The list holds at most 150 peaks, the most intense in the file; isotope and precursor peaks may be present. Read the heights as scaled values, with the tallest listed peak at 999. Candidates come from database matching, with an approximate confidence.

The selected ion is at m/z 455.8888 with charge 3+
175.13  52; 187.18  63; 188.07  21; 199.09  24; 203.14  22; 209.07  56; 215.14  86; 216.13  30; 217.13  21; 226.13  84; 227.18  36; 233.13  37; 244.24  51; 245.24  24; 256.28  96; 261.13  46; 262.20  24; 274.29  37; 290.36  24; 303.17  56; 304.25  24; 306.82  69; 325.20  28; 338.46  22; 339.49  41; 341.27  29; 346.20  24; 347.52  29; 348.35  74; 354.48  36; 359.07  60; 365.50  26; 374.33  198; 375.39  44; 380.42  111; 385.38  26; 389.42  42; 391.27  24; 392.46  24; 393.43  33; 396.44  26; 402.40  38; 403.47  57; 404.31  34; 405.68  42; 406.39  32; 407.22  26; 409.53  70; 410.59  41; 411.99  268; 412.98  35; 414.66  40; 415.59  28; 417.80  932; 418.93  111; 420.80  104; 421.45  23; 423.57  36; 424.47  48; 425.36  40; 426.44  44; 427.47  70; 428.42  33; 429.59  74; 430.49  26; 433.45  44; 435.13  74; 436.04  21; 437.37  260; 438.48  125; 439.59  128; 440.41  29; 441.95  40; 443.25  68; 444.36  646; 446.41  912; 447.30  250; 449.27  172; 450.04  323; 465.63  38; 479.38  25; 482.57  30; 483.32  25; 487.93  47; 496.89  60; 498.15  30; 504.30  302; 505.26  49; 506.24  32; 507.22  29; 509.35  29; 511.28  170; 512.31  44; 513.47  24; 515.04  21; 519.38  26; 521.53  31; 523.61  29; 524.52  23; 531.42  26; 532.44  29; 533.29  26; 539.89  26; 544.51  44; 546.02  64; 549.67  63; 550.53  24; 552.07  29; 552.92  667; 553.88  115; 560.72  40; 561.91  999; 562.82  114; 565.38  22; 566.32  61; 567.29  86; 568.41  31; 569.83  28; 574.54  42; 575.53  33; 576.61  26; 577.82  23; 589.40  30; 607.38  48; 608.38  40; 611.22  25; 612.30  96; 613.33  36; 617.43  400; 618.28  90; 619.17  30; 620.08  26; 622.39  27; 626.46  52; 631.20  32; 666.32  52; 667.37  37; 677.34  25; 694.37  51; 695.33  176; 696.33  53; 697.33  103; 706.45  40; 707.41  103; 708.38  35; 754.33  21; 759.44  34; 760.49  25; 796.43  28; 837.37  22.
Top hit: DKDTFFTHAQR
How sure: very high
Modified residues: none
Molecular formula: C60H88N18O19
Mass error: -2.0 ppm
Explained intensity: 33%
Bonds covered: 8 of 10
Precursor neutral mass: 1364.645 Da
Stretches of unproven order: T4-F5, A9-Q10
Marked peaks:
175.13	y1
226.13	b2-H2O
256.28	y4²⁺
374.33	y3
375.39	y3 iso1
380.42	y6²⁺
417.80	y10³⁺
450.04	precursor-H2O³⁺
504.30	y8²⁺
511.28	y4
512.31	y4 iso1
552.92	y9-H2O²⁺
561.91	y9²⁺
612.30	y5
613.33	y5 iso1
754.33	b6
759.44	y6

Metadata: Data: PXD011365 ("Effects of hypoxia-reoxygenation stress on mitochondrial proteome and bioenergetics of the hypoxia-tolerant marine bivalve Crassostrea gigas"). Species sampled: Magallana gigas. Sample details: material: gill mitochondria; extract: phosphoprotein-enriched mitochondrial proteins. The peptides result from digestion with trypsin. Fragment tolerance: 0.5 m/z.